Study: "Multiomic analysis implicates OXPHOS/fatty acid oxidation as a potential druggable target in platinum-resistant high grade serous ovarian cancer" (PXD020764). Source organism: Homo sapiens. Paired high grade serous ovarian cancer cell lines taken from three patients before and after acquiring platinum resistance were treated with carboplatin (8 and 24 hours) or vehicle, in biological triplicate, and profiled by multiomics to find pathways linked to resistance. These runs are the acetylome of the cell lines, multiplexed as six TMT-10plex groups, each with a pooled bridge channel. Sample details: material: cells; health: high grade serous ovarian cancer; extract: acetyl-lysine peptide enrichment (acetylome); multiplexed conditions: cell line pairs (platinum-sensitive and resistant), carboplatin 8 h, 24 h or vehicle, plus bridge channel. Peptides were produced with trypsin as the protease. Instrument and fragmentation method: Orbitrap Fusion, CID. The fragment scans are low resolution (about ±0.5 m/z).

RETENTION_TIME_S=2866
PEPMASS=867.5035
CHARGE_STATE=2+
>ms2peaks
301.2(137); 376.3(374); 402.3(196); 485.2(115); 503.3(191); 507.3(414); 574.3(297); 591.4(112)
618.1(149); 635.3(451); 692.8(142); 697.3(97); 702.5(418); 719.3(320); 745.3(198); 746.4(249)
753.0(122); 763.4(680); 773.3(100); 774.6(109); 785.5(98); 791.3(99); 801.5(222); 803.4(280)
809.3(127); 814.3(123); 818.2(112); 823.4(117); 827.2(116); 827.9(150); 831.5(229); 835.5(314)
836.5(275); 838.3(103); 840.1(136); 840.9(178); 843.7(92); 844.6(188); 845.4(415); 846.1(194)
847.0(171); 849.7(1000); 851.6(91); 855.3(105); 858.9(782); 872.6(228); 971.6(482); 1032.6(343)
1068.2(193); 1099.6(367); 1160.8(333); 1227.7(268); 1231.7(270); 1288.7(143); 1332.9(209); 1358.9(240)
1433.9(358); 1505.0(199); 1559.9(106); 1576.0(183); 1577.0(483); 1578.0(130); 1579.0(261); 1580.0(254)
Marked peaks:
376.3 → y1
507.3 → y2
635.3 → y3
763.4 → y4
1032.6 → y6
1160.8 → y7
1231.7 → y8
1332.9 → y9
1433.9 → y10
301.2 → b1
402.3 → b2
503.3 → b3
574.3 → b4
702.5 → b5
872.6 → b6
971.6 → b7
1099.6 → b8
1227.7 → b9
1358.9 → b10
745.3 → y4-H2O
746.4 → y4-NH3
485.2 → b3-H2O
858.9 → p-H2O++
Putative peptide: (tmt)-ATTAQK(ac)VQQMK(tmt)
Match confidence: 99%
Also possible: none
Chemical formula: C69[13C]8H134N18[15N]2O22S
Mass error: +0.8 ppm
Share of listed intensity explained: 49%
Backbone bonds with an ion: 10 of 10
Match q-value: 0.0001
Taxon: Homo sapiens
Order not fixed by the main ion series: none